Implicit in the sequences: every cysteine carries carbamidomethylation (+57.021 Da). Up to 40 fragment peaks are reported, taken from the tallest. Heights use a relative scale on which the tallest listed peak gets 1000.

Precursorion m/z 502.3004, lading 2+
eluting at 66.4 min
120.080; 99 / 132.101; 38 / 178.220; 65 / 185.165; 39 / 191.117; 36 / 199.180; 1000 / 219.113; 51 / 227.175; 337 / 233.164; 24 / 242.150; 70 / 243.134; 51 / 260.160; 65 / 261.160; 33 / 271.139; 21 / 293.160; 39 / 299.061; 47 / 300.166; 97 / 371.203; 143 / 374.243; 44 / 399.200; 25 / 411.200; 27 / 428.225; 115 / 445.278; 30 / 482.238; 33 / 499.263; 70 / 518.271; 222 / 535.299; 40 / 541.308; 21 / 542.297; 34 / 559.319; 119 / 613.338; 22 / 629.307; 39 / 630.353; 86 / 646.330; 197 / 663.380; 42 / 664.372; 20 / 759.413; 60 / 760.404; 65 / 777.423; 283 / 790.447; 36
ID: LIFAGK(gg)QL [very strong, 99%]
Calculated monoisotopic mass: 1002.5862 Da | Precursor mass error: +0.0 ppm | Intensity explained: 81% | Backbone bonds with an ion: 5 of 7 | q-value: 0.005 | Neutral mass: 1002.586 Da | Residues the ladder does not order: G5-K6
Peak annotations: immonium F = 120.08; y1 = 132.10; internal FA-CO = 191.12; a2 = 199.18; internal FA = 219.11; b2 = 227.18; internal IF-CO = 233.16; y2-H2O = 242.15; y2-NH3 = 243.13; y2 = 260.16; internal IF = 261.16; internal GK(gg) = 300.17; internal K(gg)Q = 371.20; b3 = 374.24; internal GK(gg)Q = 428.23; b4 = 445.28; internal AGK(gg)Q = 499.26; internal FAGK(gg) = 518.27; y4-H2O = 541.31; y4-NH3 = 542.30; y4 = 559.32; y5 = 630.35; y6-NH3 = 760.40; y6 = 777.42

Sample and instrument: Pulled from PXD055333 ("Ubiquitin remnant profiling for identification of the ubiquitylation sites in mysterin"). Sample: Homo sapiens. Conditions of this sample: strain: HEK293T; material: cells; genotype: mysterin RING finger mutant (H4014N) overexpression; extract: K-ε-GG ubiquitin remnant peptide enrichment. Digestion: trypsin. The instrument was Orbitrap Fusion Lumos, and the fragmentation method was HCD.